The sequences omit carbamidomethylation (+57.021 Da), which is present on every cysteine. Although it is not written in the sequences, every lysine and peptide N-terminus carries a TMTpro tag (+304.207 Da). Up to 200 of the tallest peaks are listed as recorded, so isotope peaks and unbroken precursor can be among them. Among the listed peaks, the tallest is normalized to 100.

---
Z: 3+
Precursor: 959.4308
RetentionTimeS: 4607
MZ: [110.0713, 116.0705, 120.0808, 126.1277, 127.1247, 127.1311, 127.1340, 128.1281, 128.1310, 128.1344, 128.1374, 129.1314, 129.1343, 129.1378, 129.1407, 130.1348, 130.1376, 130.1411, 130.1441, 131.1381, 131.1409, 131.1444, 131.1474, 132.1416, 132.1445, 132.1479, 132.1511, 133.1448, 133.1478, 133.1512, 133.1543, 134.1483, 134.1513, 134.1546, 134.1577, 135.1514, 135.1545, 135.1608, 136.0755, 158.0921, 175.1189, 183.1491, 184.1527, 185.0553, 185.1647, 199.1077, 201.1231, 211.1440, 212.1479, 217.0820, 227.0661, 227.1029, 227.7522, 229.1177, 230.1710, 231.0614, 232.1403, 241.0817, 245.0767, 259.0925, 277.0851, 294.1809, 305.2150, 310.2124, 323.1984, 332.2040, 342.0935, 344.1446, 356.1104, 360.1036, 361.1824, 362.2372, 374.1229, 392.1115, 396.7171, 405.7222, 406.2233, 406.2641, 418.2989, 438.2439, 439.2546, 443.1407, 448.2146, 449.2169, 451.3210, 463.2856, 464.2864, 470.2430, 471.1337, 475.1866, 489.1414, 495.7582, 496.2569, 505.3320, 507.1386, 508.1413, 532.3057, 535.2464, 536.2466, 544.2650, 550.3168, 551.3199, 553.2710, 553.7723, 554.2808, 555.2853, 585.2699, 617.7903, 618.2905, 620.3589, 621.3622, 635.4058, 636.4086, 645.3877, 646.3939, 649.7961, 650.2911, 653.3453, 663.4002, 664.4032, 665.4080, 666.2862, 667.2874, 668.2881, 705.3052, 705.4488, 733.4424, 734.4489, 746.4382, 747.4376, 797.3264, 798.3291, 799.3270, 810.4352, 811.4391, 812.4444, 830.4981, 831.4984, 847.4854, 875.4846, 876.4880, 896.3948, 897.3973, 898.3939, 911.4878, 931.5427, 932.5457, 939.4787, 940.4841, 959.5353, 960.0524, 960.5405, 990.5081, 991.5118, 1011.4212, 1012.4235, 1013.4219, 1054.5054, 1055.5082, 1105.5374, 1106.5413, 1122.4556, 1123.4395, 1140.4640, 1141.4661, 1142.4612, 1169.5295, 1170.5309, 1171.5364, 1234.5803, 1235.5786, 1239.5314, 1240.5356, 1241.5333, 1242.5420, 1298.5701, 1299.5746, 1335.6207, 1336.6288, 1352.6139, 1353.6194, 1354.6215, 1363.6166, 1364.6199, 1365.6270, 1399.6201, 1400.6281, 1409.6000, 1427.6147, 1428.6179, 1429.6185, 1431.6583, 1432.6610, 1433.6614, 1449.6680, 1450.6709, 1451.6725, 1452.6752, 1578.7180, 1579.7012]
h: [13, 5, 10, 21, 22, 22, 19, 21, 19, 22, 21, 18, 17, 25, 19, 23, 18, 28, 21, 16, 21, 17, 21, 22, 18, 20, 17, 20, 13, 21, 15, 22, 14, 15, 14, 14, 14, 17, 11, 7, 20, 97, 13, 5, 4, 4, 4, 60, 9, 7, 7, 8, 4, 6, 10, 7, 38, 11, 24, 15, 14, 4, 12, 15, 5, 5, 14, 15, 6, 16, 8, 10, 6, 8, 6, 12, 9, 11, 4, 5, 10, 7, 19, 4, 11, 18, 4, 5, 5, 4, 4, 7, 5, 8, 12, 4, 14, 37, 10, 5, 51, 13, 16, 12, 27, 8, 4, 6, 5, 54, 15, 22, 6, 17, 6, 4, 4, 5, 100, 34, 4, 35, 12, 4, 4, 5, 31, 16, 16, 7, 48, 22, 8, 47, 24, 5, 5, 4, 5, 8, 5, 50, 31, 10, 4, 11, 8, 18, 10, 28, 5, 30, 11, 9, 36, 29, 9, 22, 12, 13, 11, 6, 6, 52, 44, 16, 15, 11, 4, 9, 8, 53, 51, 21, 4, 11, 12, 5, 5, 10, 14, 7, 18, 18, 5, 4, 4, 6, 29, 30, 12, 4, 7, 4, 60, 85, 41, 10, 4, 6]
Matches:
* GTSLM[Oxidation]EDDEEPIVEDVMMSSEGR (secure, 99%)
Mods: oxidation on M5
Calculated monoisotopic mass: 2875.2734 Da
Error: -1.0 ppm
Cleavages seen: 22 of 22
Protein match: Cohesin subunit SA-2 (STAG2, Q8N3U4)
Organism: Homo sapiens
Neutral mass: 2875.271 Da
Order taken from the database: none
Interpreted peaks: 663.4002 [b4], 183.1491 [int PI-28], 1450.6709 [y13 isotope], 211.1440 [int PI], 1449.6680 [y13], 1239.5314 [y11], 1140.4640 [y10], 1240.5356 [y11 isotope], 550.3168 [b3], 896.3948 [y8], 797.3264 [y7], 810.4352 [b5], 1141.4661 [y10 isotope], 1451.6725 [y13 2nd isotope], 232.1403 [y2], 535.2464 [y5], 1011.4212 [y9], 666.2862 [y6], 664.4032 [b4 isotope], 897.3973 [y8 isotope], 1428.6179 [b10 isotope], 1012.4235 [y9 isotope], 1427.6147 [b10], 130.1411 [tag reporter], 554.2808 [int PIVED], 129.1378 [tag reporter], 245.0767 [int ED], 811.4391 [b5 isotope], 130.1348 [tag reporter], 132.1416 [tag reporter], 127.1247 [tag reporter], 635.4058 [a4], 127.1311 [tag reporter], 798.3291 [y7 isotope], 1054.5054 [b7], 134.1483 [tag reporter], 128.1344 [tag reporter], 128.1374 [tag reporter], 130.1441 [tag reporter], 128.1281 [tag reporter], 131.1474 [tag reporter], 133.1512 [tag reporter], 131.1409 [tag reporter], 1241.5333 [y11 2nd isotope], 126.1277 [tag reporter], 175.1189 [y1], 132.1479 [tag reporter], 133.1448 [tag reporter], 127.1340 [tag reporter], 129.1407 [tag reporter], 128.1310 [tag reporter], 448.2146 [y4], 463.2856 [b2], 129.1314 [tag reporter], 939.4787 [b6], 130.1376 [tag reporter], 132.1445 [tag reporter], 1364.6199 [b10-64 isotope], 1363.6166 [b10-64], 129.1343 [tag reporter], 131.1444 [tag reporter], 135.1608 [tag reporter], 645.3877 [b4-18], 132.1511 [tag reporter], 1142.4612 [y10 2nd isotope], 746.4382 [b5-64], 131.1381 [tag reporter], 360.1036 [int EDD], 133.1543 [tag reporter], 1169.5295 [b8], 134.1546 [tag reporter], 310.2124 [int PIV], 344.1446 [int VED], 259.0925 [int EE], 1353.6194 [y12 isotope], 135.1514 [tag reporter], 134.1577 [tag reporter], 134.1513 [tag reporter], 277.0851 [int M[Oxidation]E], 342.0935 [int EDD-18], 135.1545 [tag reporter], 532.3057 [b3-18], 133.1478 [tag reporter], 184.1527 [int PI-28 isotope], 1105.5374 [b8-64], 551.3199 [b3 isotope], 667.2874 [y6 isotope], 507.1386 [int M[Oxidation]EDD], 1429.6185 [b10 2nd isotope], 1055.5082 [b7 isotope], 1299.5746 [b9 isotope], 305.2150 [tag ion], 1170.5309 [b8 isotope], 241.0817 [int EE-18], 1106.5413 [b8-64 isotope], 1298.5701 [b9], 990.5081 [b7-64], 940.4841 [b6 isotope], 362.2372 [b1], 898.3939 [y8 2nd isotope], 439.2546 [int EPIV], 1452.6752 [y13 3rd isotope], 1352.6139 [y12], 536.2466 [y5 isotope], 1013.4219 [y9 2nd isotope], 1234.5803 [b9-64], 212.1479 [int PI isotope], 991.5118 [b7-64 isotope], 392.1115 [int M[Oxidation]ED], 799.3270 [y7 2nd isotope], 555.2853 [int PIVED isotope], 227.1029 [int EP], 1235.5786 [b9-64 isotope], 361.1824 [y3], 227.0661 [int ED-18], 1354.6215 [y12 2nd isotope], 158.0921 [y1-17], 217.0820 [int SE], 231.0614 [int DD], 747.4376 [b5-64 isotope], 1432.6610 [y13-18 isotope], 1122.4556 [y10-18], 1123.4395 [y10-17], 636.4086 [a4 isotope], 1409.6000 [b10-18], 229.1177 [int VE], 646.3939 [b4-18 isotope], 653.3453 [int PIVEDV], 812.4444 [b5 2nd isotope], 1365.6270 [b10-64 2nd isotope], 1399.6201 [a10], 668.2881 [y6 2nd isotope], 1433.6614 [y13-18 2nd isotope], 1242.5420 [y11 3rd isotope], 1578.7180 [y14], 911.4878 [a6], 475.1866 [int EDVM], 1400.6281 [a10 isotope], 508.1413 [int M[Oxidation]EDD isotope], 1431.6583 [y13-18], 199.1077 [int EP-28], 449.2169 [y4 isotope], 1171.5364 [b8 2nd isotope], 464.2864 [b2 isotope], 201.1231 [int SL], 665.4080 [b4 2nd isotope]

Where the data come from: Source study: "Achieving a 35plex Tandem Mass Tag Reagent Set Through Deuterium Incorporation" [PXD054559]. Species sampled: Homo sapiens. Sample details: material: cells. For digestion, trypsin was used. The method of fragmentation was HCD.